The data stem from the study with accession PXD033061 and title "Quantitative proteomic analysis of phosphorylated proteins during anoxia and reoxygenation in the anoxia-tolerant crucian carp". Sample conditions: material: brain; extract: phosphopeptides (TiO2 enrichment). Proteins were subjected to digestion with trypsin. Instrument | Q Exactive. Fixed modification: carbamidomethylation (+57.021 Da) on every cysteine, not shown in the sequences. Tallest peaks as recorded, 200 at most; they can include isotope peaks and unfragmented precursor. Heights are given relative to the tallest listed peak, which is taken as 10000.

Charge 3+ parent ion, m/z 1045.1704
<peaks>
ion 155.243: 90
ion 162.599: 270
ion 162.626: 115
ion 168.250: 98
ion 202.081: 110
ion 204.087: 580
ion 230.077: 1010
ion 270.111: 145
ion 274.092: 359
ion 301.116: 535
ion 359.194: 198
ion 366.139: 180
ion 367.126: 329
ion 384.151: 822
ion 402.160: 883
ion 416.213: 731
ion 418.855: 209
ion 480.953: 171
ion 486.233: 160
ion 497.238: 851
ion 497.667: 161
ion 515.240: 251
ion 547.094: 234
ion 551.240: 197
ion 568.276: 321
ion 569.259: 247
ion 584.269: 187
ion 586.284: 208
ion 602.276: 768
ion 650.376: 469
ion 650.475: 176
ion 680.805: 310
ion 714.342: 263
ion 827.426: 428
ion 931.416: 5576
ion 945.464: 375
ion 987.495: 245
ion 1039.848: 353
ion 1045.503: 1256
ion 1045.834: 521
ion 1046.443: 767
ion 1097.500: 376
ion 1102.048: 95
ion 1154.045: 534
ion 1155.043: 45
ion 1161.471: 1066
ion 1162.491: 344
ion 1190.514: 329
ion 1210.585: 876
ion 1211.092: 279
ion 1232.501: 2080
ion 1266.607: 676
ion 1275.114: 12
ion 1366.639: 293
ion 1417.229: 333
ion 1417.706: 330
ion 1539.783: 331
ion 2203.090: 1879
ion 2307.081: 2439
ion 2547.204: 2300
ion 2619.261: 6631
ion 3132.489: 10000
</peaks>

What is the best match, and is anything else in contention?
DNATLAQLLQDKLDAYKADDPTMGEGPDK, 0.99

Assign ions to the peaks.
359.194  y3 +PDK
416.213  y4 +G
602.276  y6 +GE
931.416  y9 +PTM
1161.471  y11 +DD
1232.501  y12 +A
680.805  y13²⁺ +K
1097.500  y20²⁺
2307.081  y21 +L
1154.045  y21²⁺
1210.585  y22²⁺ +L
2619.261  y24 +AQ
230.077  b2 +DN
301.116  b3 +A
402.160  b4 +T
515.240  b5 +L
586.284  b6 +A
714.342  b7 +Q
827.426  b8 +L
2203.090  b20
1102.048  b20²⁺
1266.607  b23²⁺ +PTM
584.269  y6-H2O
384.151  b4-H2O
497.238  b5-H2O
568.276  b6-H2O
569.259  b6-NH3
202.081  a2
1211.092  y22²⁺ M+1

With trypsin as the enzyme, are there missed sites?
Yes; the enzyme missed 2, after K12 and K17.

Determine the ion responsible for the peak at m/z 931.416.
Peak m/z 931.416 -> y9: the last 9 residues (PTMGEGPDK), charge 1+.

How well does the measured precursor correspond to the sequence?
The m/z calculates to 1045.1713, so the error is -0.9 ppm.